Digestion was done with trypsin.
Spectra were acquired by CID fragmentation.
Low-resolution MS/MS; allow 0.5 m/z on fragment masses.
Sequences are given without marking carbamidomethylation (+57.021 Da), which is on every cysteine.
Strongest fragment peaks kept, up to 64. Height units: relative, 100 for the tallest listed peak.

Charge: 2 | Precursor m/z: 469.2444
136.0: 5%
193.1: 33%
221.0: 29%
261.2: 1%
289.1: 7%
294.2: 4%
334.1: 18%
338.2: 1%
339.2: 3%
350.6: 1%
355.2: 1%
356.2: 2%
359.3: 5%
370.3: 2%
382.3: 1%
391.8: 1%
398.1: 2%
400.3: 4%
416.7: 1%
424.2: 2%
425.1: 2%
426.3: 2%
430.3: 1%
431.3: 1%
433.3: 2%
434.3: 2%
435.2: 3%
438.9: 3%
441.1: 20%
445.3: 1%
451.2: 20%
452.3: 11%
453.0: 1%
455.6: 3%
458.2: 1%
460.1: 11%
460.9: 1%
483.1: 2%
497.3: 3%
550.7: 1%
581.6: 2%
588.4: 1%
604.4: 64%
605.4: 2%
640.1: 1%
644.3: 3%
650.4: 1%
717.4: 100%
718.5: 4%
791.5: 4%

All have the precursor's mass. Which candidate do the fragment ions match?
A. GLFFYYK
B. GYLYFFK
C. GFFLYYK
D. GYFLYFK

The answer is GYLYFFK, option B. Number of matched b and y ions: 2 for A, 10 for B, 2 for C and 7 for D.

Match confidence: 99%
Labelled peaks: 136.0 [immonium Y], 193.1 [a(2)], 221.0 [b(2)], 294.2 [y(2)], 334.1 [b(3)], 359.3 [y(5)++], 441.1 [y(6)++], 460.1 [p-H2O++], 497.3 [b(4)], 604.4 [y(4)], 605.4 [y(4) iso1], 644.3 [b(5)], 717.4 [y(5)], 718.5 [y(5) iso1], 791.5 [b(6)]